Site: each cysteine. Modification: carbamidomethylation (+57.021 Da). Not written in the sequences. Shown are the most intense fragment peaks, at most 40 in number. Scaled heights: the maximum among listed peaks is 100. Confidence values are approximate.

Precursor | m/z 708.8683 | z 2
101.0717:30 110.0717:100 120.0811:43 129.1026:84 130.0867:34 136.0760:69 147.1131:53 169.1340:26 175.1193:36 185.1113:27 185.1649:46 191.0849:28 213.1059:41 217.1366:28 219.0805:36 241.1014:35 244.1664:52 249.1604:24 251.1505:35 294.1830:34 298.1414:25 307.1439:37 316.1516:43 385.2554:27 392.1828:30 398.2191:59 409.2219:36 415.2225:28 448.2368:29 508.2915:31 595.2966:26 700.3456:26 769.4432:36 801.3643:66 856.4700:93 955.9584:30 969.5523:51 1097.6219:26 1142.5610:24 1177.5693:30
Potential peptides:
1. M[Oxidation]ATQLSGPVMPIR, probability 0.99
Mods: oxidation on M1
Matched intensity: 24%
Cleavages seen: 7 of 12
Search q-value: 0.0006
Measured neutral mass: 1415.722 Da
Order taken from the database: M1-A2, G7-M10, P11-I12
Marked peaks: 856.4700 is y8, 969.5523 is y9, 219.0805 is b2, 175.1193 is y1, 769.4432 is y7, 101.0717 is Imm-Q, 191.0849 is a2, 385.2554 is y3, 700.3456 is precursor-NH3²⁺, 1097.6219 is y10

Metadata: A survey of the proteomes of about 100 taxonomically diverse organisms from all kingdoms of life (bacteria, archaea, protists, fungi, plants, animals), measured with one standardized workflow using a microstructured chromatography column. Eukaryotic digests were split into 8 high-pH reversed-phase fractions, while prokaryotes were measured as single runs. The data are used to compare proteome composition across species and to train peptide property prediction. Sample details: organism: Gallus gallus; fraction: high-pH fraction 7. Proteins were digested with trypsin. The spectra come from Q Exactive, and fragmentation was by HCD.